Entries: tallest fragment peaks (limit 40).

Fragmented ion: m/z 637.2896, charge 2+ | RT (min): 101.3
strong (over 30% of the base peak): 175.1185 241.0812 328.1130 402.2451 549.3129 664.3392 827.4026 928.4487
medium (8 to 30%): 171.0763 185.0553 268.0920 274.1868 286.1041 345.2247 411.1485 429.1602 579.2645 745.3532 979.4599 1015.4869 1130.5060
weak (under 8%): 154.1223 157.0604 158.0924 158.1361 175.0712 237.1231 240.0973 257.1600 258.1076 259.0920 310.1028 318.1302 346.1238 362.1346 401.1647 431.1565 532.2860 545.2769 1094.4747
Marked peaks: 175.12 = y1 +R, 274.19 = y2 +V, 345.22 = y3 +A, 402.25 = y4 +G, 549.31 = y5 +F, 664.34 = y6 +D, 827.40 = y7 +Y, 928.45 = y8 +T, 1015.49 = y9 +S, 1130.51 = y10 +D, 259.09 = b2 +(ac)-TD, 346.12 = b3 +S, 158.09 = y1-NH3, 257.16 = y2-NH3, 532.29 = y5-NH3, 241.08 = b2-H2O, 328.11 = b3-H2O, 429.16 = b4-H2O, 318.13 = a3
Match: (ac)-TDSTYDFGAVR, 99%
Mods: acetylation on the N-terminus
Monoisotopic mass: 1272.5622 Da
Matched intensity: 76%
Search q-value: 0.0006
Stretches of unproven order: none

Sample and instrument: Organism(s): Chlamydomonas reinhardtii. Recorded for this sample: material: cells; extract: N-terminal peptides enriched by strong cation exchange; mix: wild type (light label) and metacaspase mutant (heavy label). Cleavage enzyme: trypsin. Acquired on Q Exactive HF with HCD.